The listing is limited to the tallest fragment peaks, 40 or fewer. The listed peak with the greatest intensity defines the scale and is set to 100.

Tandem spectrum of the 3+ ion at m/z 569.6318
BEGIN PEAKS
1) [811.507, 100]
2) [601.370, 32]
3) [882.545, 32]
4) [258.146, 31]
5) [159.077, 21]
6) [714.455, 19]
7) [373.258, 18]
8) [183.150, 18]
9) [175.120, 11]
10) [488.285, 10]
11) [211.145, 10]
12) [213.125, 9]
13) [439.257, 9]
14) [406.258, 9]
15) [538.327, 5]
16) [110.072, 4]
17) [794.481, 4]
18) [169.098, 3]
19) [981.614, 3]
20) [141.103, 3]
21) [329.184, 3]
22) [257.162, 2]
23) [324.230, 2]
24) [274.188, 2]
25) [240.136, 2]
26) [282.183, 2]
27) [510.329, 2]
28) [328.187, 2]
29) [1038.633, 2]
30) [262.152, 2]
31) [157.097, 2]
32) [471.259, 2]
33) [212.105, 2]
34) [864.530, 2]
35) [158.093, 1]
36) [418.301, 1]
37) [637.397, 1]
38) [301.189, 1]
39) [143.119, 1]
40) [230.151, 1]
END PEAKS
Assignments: 175.12 is y1 | 262.15 is y2 | 158.09 is y1-NH3 | 110.07 is immonium H
Ranked matches:
1. (tmtpro)-MSLEDLHSLDSR (prob. 60%)
Precursor neutral mass: 1705.874 Da

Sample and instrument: This one is from Mus musculus. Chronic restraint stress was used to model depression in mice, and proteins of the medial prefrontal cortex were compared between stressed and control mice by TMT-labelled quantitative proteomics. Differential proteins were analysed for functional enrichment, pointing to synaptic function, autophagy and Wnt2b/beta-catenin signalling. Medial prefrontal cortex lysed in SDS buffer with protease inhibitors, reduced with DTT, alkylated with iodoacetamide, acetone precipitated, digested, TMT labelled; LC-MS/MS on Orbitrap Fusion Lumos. Experimental condition: material: medial prefrontal cortex. The enzyme used for digestion was trypsin. The instrument used was Orbitrap Fusion Lumos.